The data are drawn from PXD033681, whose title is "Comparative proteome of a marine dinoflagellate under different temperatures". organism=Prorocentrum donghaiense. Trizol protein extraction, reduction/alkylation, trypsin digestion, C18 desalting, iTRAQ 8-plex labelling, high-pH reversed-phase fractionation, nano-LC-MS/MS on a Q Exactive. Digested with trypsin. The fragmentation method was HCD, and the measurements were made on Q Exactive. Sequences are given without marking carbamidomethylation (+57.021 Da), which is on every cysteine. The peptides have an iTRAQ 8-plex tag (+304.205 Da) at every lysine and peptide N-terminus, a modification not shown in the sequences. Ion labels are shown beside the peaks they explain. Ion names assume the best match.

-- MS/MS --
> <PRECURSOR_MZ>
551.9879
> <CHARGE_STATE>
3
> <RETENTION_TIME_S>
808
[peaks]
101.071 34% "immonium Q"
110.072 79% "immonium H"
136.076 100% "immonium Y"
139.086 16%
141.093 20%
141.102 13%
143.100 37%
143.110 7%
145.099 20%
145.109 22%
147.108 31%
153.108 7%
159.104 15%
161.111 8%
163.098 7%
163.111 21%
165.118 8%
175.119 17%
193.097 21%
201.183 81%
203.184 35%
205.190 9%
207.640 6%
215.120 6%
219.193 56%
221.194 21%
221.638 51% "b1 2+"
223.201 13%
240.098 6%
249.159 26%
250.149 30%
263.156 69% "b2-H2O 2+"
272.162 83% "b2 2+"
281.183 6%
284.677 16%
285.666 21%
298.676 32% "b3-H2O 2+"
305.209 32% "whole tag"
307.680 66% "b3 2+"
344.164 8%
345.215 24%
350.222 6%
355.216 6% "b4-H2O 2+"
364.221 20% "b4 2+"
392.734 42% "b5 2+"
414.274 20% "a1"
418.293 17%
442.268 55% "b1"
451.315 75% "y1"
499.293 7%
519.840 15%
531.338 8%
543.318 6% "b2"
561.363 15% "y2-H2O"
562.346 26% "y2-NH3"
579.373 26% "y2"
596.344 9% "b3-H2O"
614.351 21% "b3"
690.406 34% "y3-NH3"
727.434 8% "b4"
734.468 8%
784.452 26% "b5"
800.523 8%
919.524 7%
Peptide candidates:
1. HTALGYQQK, probability 99%
Modified residues: only the fixed ones | Theoretical neutral mass: 1652.9460 Da | Explained intensity: 57% | Cleavages seen: 7 of 8 | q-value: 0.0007 | Protein match: Uncharacterized protein (PCOR1329_LOCUS34931, A0ABN9T2K6)